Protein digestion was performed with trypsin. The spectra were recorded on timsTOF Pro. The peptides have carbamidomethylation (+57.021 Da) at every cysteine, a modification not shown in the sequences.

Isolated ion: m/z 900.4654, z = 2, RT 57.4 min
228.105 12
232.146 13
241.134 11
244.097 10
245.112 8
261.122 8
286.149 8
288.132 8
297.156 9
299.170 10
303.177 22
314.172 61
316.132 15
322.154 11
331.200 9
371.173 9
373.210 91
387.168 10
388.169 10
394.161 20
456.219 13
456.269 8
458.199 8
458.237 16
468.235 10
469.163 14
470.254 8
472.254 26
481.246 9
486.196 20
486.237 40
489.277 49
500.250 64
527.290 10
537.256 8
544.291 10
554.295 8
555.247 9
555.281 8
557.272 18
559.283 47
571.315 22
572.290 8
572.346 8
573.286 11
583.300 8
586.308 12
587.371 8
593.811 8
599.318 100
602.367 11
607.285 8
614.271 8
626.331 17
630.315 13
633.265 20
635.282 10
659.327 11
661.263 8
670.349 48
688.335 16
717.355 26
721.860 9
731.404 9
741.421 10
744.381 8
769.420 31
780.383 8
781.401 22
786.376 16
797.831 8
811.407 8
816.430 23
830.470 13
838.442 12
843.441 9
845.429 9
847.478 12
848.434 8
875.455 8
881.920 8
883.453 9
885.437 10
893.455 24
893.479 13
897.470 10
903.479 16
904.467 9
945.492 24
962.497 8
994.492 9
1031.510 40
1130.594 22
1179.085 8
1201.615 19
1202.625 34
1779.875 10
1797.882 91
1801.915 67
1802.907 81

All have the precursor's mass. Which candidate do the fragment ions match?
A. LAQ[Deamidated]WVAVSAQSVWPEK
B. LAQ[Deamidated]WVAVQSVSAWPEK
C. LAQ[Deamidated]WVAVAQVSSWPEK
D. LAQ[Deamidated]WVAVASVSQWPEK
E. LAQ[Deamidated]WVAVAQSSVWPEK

B; LAQ[Deamidated]WVAVQSVSAWPEK. The counts of b and y ions that match are 10 for A, 14 for B, 10 for C, 10 for D and 10 for E.

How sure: 0.95
Peak labels: int. AVQ 299.170 | b3 314.172 | y3 373.210 | a4 472.254 | b4 500.250 | y10-NH3²⁺ 557.272 | y4 559.283 | b5 599.318 | y5 630.315 | b6 670.349 | y6 717.355 | a7 741.421 | b7 769.420 | y7 816.430 | y8-H2O 885.437 | b8 897.470 | y9 1031.510 | y10 1130.594 | y11 1201.615